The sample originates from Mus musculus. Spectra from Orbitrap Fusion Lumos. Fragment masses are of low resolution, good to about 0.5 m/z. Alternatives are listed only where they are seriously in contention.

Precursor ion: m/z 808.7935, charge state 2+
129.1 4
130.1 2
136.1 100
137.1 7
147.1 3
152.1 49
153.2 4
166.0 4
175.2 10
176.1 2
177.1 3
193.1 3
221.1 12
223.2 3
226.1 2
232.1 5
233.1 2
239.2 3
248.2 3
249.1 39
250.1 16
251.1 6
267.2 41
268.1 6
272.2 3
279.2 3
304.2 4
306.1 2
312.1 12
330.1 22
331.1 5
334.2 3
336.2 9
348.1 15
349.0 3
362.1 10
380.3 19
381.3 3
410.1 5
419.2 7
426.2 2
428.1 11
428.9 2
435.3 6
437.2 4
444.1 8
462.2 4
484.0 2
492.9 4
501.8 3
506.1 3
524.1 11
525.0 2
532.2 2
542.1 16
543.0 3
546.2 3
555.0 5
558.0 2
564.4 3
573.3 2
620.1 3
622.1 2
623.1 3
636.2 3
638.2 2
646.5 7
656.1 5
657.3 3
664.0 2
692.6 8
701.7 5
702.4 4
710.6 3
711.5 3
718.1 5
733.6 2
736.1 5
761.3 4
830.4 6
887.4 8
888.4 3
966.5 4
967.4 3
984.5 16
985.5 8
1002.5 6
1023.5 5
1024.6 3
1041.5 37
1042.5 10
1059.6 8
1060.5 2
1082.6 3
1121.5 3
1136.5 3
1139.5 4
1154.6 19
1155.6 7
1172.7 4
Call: EHLGPGS(+79.97)S(+79.97)QEMER
Est. probability: 99%
Mods: phosphorylation on S7 and phosphorylation on S8; Formula: C58H95N19O29P2S; Theoretical neutral mass: 1615.5739 Da; Mass error: -0.9 ppm; Explained intensity: 22%; Bond coverage: 7 of 12; Taxon: Mus musculus
Assigned peaks: {"175.2": "y1", "239.2": "a2", "249.1": "b2-18", "267.2": "b2", "304.2": "y2", "362.1": "b3-18", "380.3": "b3", "419.2": "b4-18", "435.3": "y3", "437.2": "b4", "542.1": "y8(2+) or y9-98(2+)", "564.4": "y4", "573.3": "b6-18", "761.3": "y6-98", "1082.6": "y9-98", "1139.5": "y10-98"}